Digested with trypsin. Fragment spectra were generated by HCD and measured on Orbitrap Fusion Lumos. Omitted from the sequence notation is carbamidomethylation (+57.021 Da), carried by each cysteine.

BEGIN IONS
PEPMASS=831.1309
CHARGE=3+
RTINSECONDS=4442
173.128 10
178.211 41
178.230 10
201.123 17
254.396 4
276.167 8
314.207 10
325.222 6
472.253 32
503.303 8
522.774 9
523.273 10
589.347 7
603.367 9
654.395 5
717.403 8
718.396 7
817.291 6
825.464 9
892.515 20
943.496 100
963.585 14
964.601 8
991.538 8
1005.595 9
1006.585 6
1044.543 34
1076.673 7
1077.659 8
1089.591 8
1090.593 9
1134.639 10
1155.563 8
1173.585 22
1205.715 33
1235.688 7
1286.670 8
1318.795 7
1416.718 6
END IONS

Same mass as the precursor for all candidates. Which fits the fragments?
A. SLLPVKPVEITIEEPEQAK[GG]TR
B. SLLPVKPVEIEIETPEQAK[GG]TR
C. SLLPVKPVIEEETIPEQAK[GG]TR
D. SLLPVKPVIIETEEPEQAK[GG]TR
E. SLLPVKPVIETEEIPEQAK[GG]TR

The peptide is SLLPVKPVEIEIETPEQAK[GG]TR (B).

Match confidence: 0.99
Explained peaks:
* 943.496 = y7
* 1044.543 = y8
* 1205.715 = b11
* 472.253 = y7^2+
* 1173.585 = y9
* 201.123 = b2
* 963.585 = b9
* 173.128 = a2
* 523.273 = y8^2+ iso1
* 314.207 = b3
* 825.464 = p-17^3+
* 522.774 = y8^2+
* 603.367 = b11^2+
* 1089.591 = y18^2+
* 1286.670 = y10
* 276.167 = y2
* 991.538 = y16^2+
* 717.403 = y5
* 1155.563 = y9-18
* 1318.795 = b12
* 1076.673 = b10
* 589.347 = y4
* 325.222 = int(PVK)